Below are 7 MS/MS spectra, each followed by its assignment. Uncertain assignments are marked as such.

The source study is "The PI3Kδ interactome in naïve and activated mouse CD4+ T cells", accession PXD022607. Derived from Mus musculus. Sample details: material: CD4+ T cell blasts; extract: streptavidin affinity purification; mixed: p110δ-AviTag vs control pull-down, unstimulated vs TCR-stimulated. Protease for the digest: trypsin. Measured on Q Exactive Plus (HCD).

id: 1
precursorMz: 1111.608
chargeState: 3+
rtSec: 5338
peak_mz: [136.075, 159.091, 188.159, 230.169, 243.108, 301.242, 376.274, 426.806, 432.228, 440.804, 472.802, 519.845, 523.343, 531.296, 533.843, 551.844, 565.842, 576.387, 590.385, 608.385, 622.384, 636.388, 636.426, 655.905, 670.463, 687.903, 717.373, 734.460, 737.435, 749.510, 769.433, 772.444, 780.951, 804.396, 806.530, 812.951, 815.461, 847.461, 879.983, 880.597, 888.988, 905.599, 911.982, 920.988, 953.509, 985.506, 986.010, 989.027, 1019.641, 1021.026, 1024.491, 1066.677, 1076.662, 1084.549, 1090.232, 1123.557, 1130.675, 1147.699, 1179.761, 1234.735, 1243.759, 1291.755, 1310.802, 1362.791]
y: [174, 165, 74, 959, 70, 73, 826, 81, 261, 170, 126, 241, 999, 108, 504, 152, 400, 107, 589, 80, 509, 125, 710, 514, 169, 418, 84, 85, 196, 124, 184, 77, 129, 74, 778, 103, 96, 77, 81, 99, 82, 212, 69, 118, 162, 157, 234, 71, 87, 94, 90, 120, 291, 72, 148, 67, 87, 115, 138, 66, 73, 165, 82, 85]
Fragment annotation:
| m/z | ion |
|---|---|
| 523.343 | y2+ |
| 230.169 | tag ion |
| 376.274 | y1+ |
| 806.530 | y5+ |
| 636.426 | y3+ |
| 622.384 | b6++ |
| 687.903 | b7++ |
| 565.842 | b5++ |
| 1076.662 | y8+ |
| 986.010 | b12++ iso1 |
| 905.599 | y6+ |
| 769.433 | b8++ |
| 136.075 | Y immonium |
| 670.463 | b2-CH4SO+ |
| 159.091 | W immonium |
| 1291.755 | y11+ |
| 985.506 | b12++ |
| 1179.761 | b6-CH4SO+ |
| 472.802 | b4++ |
| 749.510 | y4+ |
| 1066.677 | b5-CH4SO+ |
| 920.988 | b11++ |
| 1147.699 | y9+ |
| 812.951 | b9++ |
| 880.597 | b4-CH4SO+ |
| 1021.026 | b13++ |
| 1130.675 | b5+ |
| 1019.641 | y7+ |
| 734.460 | b2+ |
| 1362.791 | y12+ |
| 1310.802 | b7-CH4SO+ |
| 847.461 | b10-H2O++ |
| 1243.759 | b6+ |
| 1084.549 | b15-NH3++ |
| 243.108 | int. AGN |
| 911.982 | b11-H2O++ |
| 1234.735 | y10+ |
Match: [TMT6plex]-M[Oxidation]K[TMT6plex]PLWIMYSSEEAGSAGNVGIIFK[TMT6plex] isolated at M+1
How sure: high

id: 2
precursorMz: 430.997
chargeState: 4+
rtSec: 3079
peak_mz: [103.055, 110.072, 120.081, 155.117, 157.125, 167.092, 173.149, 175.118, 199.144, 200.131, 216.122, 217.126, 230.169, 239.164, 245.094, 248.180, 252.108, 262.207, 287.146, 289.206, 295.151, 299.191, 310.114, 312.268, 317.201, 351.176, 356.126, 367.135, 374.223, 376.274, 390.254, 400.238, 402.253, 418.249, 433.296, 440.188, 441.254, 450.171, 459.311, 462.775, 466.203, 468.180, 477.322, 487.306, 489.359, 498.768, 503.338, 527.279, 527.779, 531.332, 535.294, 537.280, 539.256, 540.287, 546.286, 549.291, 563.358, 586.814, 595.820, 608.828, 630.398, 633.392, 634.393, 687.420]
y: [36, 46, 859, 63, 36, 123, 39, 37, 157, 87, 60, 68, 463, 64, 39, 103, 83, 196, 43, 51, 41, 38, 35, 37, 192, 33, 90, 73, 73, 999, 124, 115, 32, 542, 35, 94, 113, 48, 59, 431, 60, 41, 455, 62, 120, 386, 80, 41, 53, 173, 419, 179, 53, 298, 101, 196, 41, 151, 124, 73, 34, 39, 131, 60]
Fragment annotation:
| m/z | ion |
|---|---|
| 376.274 | y1+ |
| 120.081 | F immonium |
| 418.249 | b2+ |
| 230.169 | tag ion |
| 477.322 | y2+ |
| 498.768 | b7++ |
| 540.287 | b8-H2O++ |
| 549.291 | b8++ |
| 317.201 | b1+ |
| 537.280 | y7-H2O++ |
| 531.332 | b3+ |
| 586.814 | y8-H2O++ |
| 390.254 | a2+ |
| 595.820 | y8++ |
| 400.238 | b2-H2O+ |
| 441.254 | b6++ |
| 546.286 | y7++ |
| 252.108 | int. GH[Carbamidomethyl] |
| 503.338 | a3+ |
| 367.135 | int. GH[Carbamidomethyl]D |
| 239.164 | y2++ |
| 687.420 | b5+ |
| 466.203 | int. VGH[Carbamidomethyl]D |
| 459.311 | y2-H2O+ |
| 289.206 | a1+ |
| 110.072 | H immonium |
| 468.180 | int. GH[Carbamidomethyl]DT |
| 310.114 | int. H[Carbamidomethyl]D |
| 630.398 | b4+ |
| 351.176 | int. VGH[Carbamidomethyl] |
Match: [TMT6plex]-STLVGH[Carbamidomethyl]DTFTK[TMT6plex]
How sure: medium

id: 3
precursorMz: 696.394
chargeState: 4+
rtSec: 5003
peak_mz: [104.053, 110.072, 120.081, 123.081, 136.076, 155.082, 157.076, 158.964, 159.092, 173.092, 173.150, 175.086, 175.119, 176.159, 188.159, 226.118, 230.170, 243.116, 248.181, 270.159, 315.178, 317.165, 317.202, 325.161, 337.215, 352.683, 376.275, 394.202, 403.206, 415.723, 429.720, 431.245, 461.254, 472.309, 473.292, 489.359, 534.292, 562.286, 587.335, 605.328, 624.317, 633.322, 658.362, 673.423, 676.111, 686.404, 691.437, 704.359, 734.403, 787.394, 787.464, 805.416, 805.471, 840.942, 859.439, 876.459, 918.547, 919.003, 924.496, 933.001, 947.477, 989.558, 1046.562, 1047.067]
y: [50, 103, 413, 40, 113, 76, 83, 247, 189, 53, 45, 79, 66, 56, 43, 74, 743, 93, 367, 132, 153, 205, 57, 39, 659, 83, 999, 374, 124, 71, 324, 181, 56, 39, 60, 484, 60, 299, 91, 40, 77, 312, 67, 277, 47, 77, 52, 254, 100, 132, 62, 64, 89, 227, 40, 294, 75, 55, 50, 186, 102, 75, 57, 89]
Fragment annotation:
| m/z | ion |
|---|---|
| 376.275 | y1+ |
| 230.170 | tag ion |
| 489.359 | y2+ |
| 120.081 | F immonium |
| 633.322 | b4+ |
| 562.286 | b3+ |
| 673.423 | y3-H2O+ |
| 704.359 | b5+ |
| 840.942 | b12++ |
| 159.092 | W immonium |
| 933.001 | b14++ |
| 431.245 | b2+ |
| 787.394 | b6-H2O+ |
| 947.477 | b8+ |
| 734.403 | int. FNK[TMT6plex]D |
| 587.335 | int. NK[TMT6plex]D |
| 805.471 | y4+ |
| 1047.067 | b16++ iso1 |
| 155.082 | int. AT-H2O |
| 787.464 | y4-H2O+ |
| 534.292 | a3+ |
| 473.292 | int. K[TMT6plex]D |
| 317.202 | b1+ |
| 1046.562 | b16++ |
| 173.092 | int. AT |
| 691.437 | y3+ |
| 924.496 | b14-NH3++ |
| 104.053 | M immonium |
| 605.328 | a4+ |
| 472.309 | int. NK[TMT6plex] |
Match: [TMT6plex]-SNMAATAAFNK[TMT6plex]DALLNW[Oxidation]LK[TMT6plex]
How sure: fairly high

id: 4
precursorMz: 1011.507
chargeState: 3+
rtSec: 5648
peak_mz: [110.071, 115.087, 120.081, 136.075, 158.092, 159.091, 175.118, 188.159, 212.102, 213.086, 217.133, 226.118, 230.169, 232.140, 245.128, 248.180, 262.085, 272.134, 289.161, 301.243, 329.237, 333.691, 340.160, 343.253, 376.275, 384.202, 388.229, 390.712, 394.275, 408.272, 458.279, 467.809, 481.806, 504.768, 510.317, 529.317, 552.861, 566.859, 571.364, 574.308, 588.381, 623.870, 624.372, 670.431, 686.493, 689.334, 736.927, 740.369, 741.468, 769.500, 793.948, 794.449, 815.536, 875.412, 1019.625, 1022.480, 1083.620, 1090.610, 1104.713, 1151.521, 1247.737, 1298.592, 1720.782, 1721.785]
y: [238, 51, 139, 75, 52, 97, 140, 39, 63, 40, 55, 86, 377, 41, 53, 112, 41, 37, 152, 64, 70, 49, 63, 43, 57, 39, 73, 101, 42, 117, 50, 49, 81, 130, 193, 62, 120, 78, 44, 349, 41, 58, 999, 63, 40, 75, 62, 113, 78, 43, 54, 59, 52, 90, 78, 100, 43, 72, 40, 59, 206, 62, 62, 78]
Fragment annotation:
| m/z | ion |
|---|---|
| 624.372 | b7++ |
| 230.169 | tag ion |
| 574.308 | y5+ |
| 1247.737 | b7+ |
| 510.317 | b5++ |
| 289.161 | y3+ |
| 175.118 | y1+ |
| 120.081 | F immonium |
| 408.272 | b3++ |
| 1022.480 | y8+ |
| 159.091 | W immonium |
| 875.412 | y7+ |
| 226.118 | int. PQ |
| 481.806 | b4++ |
| 1019.625 | b5+ |
| 566.859 | b6++ |
| 1721.785 | y14-CH4SO+ iso1 |
| 689.334 | y6+ |
| 388.229 | y4+ |
| 329.237 | b1+ |
| 301.243 | a1+ |
| 340.160 | int. PQN |
| 1298.592 | y10+ |
| 1720.782 | y14-CH4SO+ |
| 736.927 | b9++ |
| 1151.521 | y9+ |
| 794.449 | b10++ iso1 |
| 793.948 | b10++ |
| 815.536 | b3+ |
| 158.092 | y1-NH3+ |
| 232.140 | y2+ |
| 262.085 | int. NM[Oxidation] |
| 213.086 | int. DP |
| 686.493 | b2+ |
| 272.134 | y3-NH3+ |
Match: [TMT6plex]-VK[TMT6plex]EFGIDPQNM[Oxidation]FEFWDWVGGR isolated at M+1
How sure: high

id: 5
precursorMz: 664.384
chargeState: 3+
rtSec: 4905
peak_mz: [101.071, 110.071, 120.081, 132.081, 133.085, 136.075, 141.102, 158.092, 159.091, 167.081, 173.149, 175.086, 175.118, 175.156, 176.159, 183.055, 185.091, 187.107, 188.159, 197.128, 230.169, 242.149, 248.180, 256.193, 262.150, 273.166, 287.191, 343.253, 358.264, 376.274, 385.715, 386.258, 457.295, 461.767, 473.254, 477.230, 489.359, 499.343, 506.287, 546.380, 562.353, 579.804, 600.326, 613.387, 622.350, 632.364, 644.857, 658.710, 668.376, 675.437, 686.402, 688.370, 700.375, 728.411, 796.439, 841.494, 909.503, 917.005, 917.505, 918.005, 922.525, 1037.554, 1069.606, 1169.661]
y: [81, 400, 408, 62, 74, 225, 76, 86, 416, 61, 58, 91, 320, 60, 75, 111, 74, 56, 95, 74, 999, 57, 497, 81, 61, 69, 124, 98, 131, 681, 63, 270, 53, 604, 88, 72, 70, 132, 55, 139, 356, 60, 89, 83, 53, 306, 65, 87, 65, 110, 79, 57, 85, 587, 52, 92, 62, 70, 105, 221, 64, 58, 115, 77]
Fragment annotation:
| m/z | ion |
|---|---|
| 230.169 | tag ion |
| 461.767 | y5++ |
| 728.411 | b5+ |
| 159.091 | W immonium |
| 175.118 | y1+ |
| 632.364 | y8++ |
| 386.258 | b2+ |
| 499.343 | b3+ |
| 358.264 | a2+ |
| 287.191 | b1+ |
| 1069.606 | b8+ |
| 841.494 | b6+ |
| 658.710 | precursor-NH3+++ |
| 158.092 | y1-NH3+ |
| 613.387 | b4+ |
| 922.525 | y5+ |
| 262.150 | y2+ |
| 1037.554 | y6+ |
Match: [TMT6plex]-GVINDILDW[Oxidation]K[TMT6plex]TSR
How sure: medium

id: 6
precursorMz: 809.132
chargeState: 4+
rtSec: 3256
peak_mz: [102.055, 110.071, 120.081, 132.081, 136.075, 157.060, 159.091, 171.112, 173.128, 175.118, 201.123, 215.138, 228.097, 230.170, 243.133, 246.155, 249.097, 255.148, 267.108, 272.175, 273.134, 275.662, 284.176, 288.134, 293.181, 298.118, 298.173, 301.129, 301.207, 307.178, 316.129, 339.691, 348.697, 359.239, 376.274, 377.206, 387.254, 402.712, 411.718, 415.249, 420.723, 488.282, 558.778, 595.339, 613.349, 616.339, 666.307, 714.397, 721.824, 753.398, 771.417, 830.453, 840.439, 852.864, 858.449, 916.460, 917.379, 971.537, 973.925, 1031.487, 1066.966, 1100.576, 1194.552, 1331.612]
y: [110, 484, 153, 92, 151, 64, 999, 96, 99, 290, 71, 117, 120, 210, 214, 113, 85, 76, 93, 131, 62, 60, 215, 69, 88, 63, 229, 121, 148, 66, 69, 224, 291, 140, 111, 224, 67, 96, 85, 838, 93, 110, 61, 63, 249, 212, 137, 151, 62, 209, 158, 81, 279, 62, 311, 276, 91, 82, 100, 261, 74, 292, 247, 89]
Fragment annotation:
| m/z | ion |
|---|---|
| 159.091 | W immonium |
| 415.249 | b2+ |
| 110.071 | H immonium |
| 858.449 | b7+ |
| 1100.576 | b9+ |
| 175.118 | y1+ |
| 840.439 | b7-H2O+ |
| 916.460 | y7+ |
| 1031.487 | y8+ |
| 613.349 | b4+ |
| 1194.552 | y9+ |
| 377.206 | y6++ |
| 243.133 | int. LE |
| 616.339 | y5+ |
| 230.170 | tag ion |
| 753.398 | y6+ |
| 771.417 | b6+ |
| 136.075 | Y immonium |
| 714.397 | b5+ |
| 301.207 | b1+ |
| 359.239 | y3+ |
| 666.307 | y10++ |
| 301.129 | int. HY |
| 215.138 | int. LE-CO |
| 246.155 | y2+ |
| 102.055 | E immonium |
| 488.282 | y4+ |
| 973.925 | y15++ |
| 173.128 | int. SL-CO |
| 267.108 | int. EH |
| 917.379 | y14++ |
| 1331.612 | y10+ |
| 249.097 | int. EH-H2O |
| 971.537 | b8+ |
| 830.453 | a7+ |
| 1066.966 | y16++ |
| 201.123 | int. SL |
| 316.129 | int. EW |
| 288.134 | int. EW-CO |
| 387.254 | a2+ |
| 298.118 | int. EW-H2O |
| 595.339 | b4-H2O+ |
| 721.824 | y11-H2O++ |
| 852.864 | y13++ |
| 273.134 | int. HY-CO |
Match: [TMT6plex]-ANPTTGSLEWLEEDEHYDYHQEIAR isolated at M+1
How sure: high

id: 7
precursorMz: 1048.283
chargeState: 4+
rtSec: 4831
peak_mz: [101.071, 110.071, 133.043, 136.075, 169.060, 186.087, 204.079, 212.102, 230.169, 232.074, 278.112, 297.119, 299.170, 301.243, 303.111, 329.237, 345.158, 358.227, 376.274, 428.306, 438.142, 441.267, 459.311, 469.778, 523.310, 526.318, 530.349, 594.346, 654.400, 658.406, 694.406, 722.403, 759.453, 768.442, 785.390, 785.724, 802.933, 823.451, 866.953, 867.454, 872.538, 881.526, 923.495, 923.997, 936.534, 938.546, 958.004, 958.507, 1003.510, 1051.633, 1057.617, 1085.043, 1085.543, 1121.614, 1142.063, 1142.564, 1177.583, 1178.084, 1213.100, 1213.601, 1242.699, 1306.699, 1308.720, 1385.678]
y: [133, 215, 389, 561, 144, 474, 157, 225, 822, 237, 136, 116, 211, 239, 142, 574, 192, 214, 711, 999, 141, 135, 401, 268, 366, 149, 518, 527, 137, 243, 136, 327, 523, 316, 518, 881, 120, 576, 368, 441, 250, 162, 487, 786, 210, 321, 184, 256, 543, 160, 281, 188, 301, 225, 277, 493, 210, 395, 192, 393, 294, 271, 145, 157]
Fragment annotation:
| m/z | ion |
|---|---|
| 428.306 | b2+ |
| 230.169 | tag ion |
| 923.997 | b15++ iso1 |
| 376.274 | y1+ |
| 823.451 | y5+ |
| 329.237 | b1+ |
| 136.075 | Y immonium |
| 1003.510 | b16++ |
| 594.346 | y3+ |
| 759.453 | y5-CH4SO+ |
| 530.349 | y3-CH4SO+ |
| 1142.564 | b18++ iso1 |
| 923.495 | b15++ |
| 186.087 | int. NA |
| 867.454 | b14++ iso1 |
| 459.311 | y2-CH4SO+ |
| 1178.084 | b19++ iso1 |
| 1213.601 | b20++ iso1 |
| 133.043 | C(cam) immonium |
| 866.953 | b14++ |
| 523.310 | y2+ |
| 722.403 | y4+ |
| 938.546 | b7+ |
| 768.442 | b5+ |
| 1085.543 | b17++ iso1 |
| 1242.699 | y10-CH4SO+ |
| 1057.617 | y8-CH4SO+ |
| 1142.063 | b18++ |
| 1306.699 | y10+ |
| 872.538 | y6-CH4SO+ |
| 658.406 | y4-CH4SO+ |
| 301.243 | a1+ |
| 232.074 | int. AC[Carbamidomethyl] |
| 1121.614 | y8+ |
| 110.071 | H immonium |
| 299.170 | int. GLQ |
| 1177.583 | b19++ |
| 936.534 | y6+ |
| 345.158 | int. C[Carbamidomethyl]AL |
| 1213.100 | b20++ |
| 1085.043 | b17++ |
| 881.526 | b6+ |
| 1051.633 | b8+ |
| 204.079 | int. AC[Carbamidomethyl]-CO |
| 1308.720 | b10+ |
| 303.111 | int. AAC[Carbamidomethyl] |
| 438.142 | int. C[Carbamidomethyl]YN |
| 654.400 | b4+ |
| 278.112 | int. YN |
| 101.071 | Q immonium |
Match: [TMT6plex]-VVPENLGLQEGTHELC[Carbamidomethyl]YNAAC[Carbamidomethyl]ALIGQGQLTQAM[Oxidation]K[TMT6plex] isolated at M+2
How sure: fairly high